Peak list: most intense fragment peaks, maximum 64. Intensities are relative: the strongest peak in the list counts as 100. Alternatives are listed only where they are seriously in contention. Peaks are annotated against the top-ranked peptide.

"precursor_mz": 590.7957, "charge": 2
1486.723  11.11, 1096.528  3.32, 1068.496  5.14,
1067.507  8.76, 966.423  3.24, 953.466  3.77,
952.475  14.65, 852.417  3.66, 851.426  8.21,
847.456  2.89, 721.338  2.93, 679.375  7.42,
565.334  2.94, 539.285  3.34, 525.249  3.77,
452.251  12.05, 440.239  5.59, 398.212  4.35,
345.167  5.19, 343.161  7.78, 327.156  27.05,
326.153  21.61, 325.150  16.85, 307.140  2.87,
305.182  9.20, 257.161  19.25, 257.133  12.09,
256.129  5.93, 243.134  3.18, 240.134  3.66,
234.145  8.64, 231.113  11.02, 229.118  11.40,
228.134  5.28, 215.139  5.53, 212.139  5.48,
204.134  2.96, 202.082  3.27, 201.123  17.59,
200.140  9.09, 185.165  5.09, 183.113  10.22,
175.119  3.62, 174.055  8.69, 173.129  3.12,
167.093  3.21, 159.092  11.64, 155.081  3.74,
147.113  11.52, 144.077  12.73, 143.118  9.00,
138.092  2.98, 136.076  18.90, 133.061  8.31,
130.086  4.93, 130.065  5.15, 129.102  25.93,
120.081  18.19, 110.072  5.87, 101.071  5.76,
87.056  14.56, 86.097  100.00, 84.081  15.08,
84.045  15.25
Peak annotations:
mz,ion
147.113,y1
234.145,y2
305.182,y3
452.251,y4
565.334,y5
679.375,y6
851.426,y7
952.475,y8
1067.507,y9
229.118,b2
129.102,y1-H2O
130.086,y1-NH3
525.249,y9-H2O²⁺
201.123,a2
84.081,imm. K-NH3
86.097,imm. L/I
87.056,imm. N
120.081,imm. F
Candidate: LDTD(+57.02)NLFASK - 0.90
Modified residues: carbamidomethylation on D4 | Elemental formula: C51H81N13O19 | Matched intensity: 46% | Bonds covered: 9 of 9 | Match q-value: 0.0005 | Measured neutral mass: 1179.577 Da | Order taken from the database: none

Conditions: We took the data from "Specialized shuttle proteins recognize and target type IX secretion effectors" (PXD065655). The sample comes from Flavobacterium johnsoniae. Sample conditions: strain: CJ1827 (streptomycin-resistant derivative of ATCC 17061); material: cell lysate; medium: Casitone Yeast Extract (CYE); extract: anti-GFP co-immunoprecipitation after DSSO cross-linking. Protein digestion was performed with trypsin. MS instrument: Q Exactive Plus. Peaks come from MaxQuant's processed lists, in which most multiply charged fragments are given as 1+.